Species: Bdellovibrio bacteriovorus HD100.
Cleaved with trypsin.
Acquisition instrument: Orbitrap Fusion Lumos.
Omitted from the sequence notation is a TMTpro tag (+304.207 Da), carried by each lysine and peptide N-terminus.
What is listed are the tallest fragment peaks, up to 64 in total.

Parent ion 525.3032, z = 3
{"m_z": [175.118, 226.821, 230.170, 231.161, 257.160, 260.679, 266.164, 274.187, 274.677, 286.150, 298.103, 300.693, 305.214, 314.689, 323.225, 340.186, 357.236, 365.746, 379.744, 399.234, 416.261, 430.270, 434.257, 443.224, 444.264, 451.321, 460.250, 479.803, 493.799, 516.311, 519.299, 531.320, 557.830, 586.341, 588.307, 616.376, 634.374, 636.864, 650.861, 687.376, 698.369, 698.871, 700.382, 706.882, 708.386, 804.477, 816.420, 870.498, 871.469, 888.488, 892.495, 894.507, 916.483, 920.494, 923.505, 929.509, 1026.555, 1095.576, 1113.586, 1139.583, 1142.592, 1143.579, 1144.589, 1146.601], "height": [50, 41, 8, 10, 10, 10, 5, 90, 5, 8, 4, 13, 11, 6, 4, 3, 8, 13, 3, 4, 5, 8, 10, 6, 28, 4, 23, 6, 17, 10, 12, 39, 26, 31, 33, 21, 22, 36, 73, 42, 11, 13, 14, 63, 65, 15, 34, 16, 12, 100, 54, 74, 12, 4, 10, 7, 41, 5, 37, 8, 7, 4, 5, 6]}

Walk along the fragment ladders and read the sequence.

From precursor m/z 525.3032 and charge 3+, the neutral mass comes to 1572.888 Da.

Beginning at water plus a proton (19.018), read the y ions from the C-terminus:
y1 175.118: +156.100 = R
y2 274.187: +99.069 = V
y? 460.250: +186.063 = a gap that could be W, or A + D, or E + G
y? 588.307: +128.057 = Q
y? 687.376: +99.069 = V
y? 816.420: +129.044 = E
y? 929.509: +113.089 = L/I
y? 1026.555: +97.046 = P
y? 1113.586: +87.031 = S
Whole peptide (MH+) minus the last y ion: 460.31 = R with the terminal +304.21

Combined: RSPLEVQ[186.063]VR. These steps give only the mass of each gap. L = Leu or Ile.

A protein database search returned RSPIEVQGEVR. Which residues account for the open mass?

186.063: GE, 186.064 by calculation
Calculated mass 1572.891 Da; observed 1572.888 Da.

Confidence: almost certain
Fragment ions:
175.118  y1
274.187  y2
460.250  y4
588.307  y5
687.376  y6
816.420  y7
929.509  y8
1026.555  y9
1113.586  y10
231.161  b1++
274.677  b2++
379.744  b4++
444.264  b5++
493.799  b6++
557.830  b7++
586.341  b8++
650.861  b9++
257.160  y2-NH3
443.224  y4-NH3
1095.576  y10-H2O
531.320  b2-NH3
266.164  b2-NH3++
314.689  b3-NH3++
870.498  b5-NH3
519.299  prec-H2O+++
340.186  internal-PIE
305.214  intact tag